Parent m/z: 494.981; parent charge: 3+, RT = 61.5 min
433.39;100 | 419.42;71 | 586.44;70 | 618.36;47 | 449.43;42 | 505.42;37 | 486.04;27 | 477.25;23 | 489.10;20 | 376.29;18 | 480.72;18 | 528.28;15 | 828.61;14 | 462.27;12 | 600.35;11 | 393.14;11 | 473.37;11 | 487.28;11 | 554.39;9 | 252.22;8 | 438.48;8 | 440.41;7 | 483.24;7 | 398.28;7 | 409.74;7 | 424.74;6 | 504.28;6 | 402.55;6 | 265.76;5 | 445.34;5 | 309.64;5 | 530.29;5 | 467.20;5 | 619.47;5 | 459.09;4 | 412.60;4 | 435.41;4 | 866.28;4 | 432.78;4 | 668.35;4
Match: (+229.16)-QDLLPTLPK(+229.16) (confidence 35%)
Labelled peaks: 376.29 y1; 393.14 y5++; 445.34 a2; 449.43 b6++ or y6++; 473.37 y2; 489.10 precursor-H2O+++; 554.39 b8++ or y8-H2O++; 586.44 y3

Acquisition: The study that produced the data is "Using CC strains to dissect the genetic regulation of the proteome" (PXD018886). The sample was prepared from Mus musculus. Sample conditions: material: liver; strain: Collaborative Cross inbred strains (mixed); mixed: 10 Collaborative Cross mice of both sexes plus pooled reference channel. Enzyme: trypsin. Mass spectrometer Orbitrap Fusion Lumos, fragmentation CID. Fragment masses are of low resolution, good to about 0.5 m/z.